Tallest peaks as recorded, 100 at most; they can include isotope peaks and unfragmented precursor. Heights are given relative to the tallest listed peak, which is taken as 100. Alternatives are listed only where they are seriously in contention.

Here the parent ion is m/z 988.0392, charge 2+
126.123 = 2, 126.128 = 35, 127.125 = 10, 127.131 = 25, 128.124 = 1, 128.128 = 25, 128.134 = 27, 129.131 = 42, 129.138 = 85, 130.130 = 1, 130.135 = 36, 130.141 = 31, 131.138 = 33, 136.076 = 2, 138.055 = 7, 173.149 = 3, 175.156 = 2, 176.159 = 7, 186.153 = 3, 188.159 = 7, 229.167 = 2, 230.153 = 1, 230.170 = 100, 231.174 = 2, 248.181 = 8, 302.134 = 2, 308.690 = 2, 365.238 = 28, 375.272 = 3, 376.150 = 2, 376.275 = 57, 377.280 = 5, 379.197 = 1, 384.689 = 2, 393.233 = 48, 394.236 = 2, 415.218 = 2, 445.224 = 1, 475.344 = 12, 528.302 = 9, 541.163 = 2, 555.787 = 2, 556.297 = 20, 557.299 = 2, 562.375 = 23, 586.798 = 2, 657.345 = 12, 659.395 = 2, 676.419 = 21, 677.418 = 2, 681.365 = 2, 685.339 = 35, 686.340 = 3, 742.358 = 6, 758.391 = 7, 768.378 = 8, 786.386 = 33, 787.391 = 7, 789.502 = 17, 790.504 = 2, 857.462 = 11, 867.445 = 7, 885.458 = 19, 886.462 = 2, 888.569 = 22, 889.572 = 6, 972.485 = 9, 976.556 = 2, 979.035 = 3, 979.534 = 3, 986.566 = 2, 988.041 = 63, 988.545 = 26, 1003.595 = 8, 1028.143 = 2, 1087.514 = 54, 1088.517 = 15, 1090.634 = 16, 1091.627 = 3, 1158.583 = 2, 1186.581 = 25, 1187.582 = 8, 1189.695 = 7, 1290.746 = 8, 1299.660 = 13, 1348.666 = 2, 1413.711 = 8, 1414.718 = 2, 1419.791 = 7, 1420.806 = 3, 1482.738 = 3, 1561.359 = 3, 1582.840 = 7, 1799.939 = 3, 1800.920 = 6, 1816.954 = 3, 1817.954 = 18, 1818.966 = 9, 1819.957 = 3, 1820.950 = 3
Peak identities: reporter ion at 126.123 | reporter ion at 126.128 | reporter ion at 127.125 | reporter ion at 127.131 | reporter ion at 128.124 | reporter ion at 128.128 | reporter ion at 128.134 | reporter ion at 129.131 | reporter ion at 129.138 | reporter ion at 130.130 | reporter ion at 130.135 | reporter ion at 130.141 | reporter ion at 131.138 | immonium Y at 136.076 | tag ion at 230.170 | tag ion iso1 at 231.174 | internal VSD at 302.134 | a1 at 365.238 | y1 at 376.275 | y1 iso1 at 377.280 | b1 at 393.233 | b1 iso1 at 394.236 | internal SDVL at 415.218 | y2 at 475.344 | a2 at 528.302 | b2 at 556.297 | b2 iso1 at 557.299 | y3 at 562.375 | a3 at 657.345 | y4-NH3 at 659.395 | y4 at 676.419 | y4 iso1 at 677.418 | b3 at 685.339 | b3 iso1 at 686.340 | a4 at 758.391 | b4-H2O at 768.378 | b4 at 786.386 | b4 iso1 at 787.391 | y5 at 789.502 | y5 iso1 at 790.504 | a5 at 857.462 | b5-H2O at 867.445 | b5 at 885.458 | b5 iso1 at 886.462 | y6 at 888.569 | y6 iso1 at 889.572 | b6 at 972.485 | p-H2O 2+ at 979.035 | p-H2O 2+ iso1 at 979.534 | p 2+ at 988.041 | p 2+ iso1 at 988.545 | y7 at 1003.595 | b7 at 1087.514 | b7 iso1 at 1088.517 | y8 at 1090.634 | a8 at 1158.583 | b8 at 1186.581 | b8 iso1 at 1187.582 | y9 at 1189.695 | y10 at 1290.746 | b9 at 1299.660 | b10 at 1413.711 | b10 iso1 at 1414.718 | y11 at 1419.791 | y11 iso1 at 1420.806 | b11-H2O at 1482.738 | y12 at 1582.840
Sequences that fit:
* [TMT6plex]-YYETVSDVLNSVK[TMT6plex] - confident
Elemental formula: C84[13C]8H145N17[15N]2O28
Intensity explained: 91%
Protein match: Conserved oligomeric Golgi complex subunit 2 (COG2, Q14746)
Location: 646-658

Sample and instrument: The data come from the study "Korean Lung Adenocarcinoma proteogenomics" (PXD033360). Sample species: Homo sapiens. Conditions of this sample: material: lung tissue; clinical group: never-smoker lung adenocarcinoma without EGFR or ALK alteration; extract: tryptic peptides, high-pH reversed-phase fraction, global proteome; fraction: 5. Protease for the digest: trypsin. Instrument: Q Exactive (fragmentation by HCD).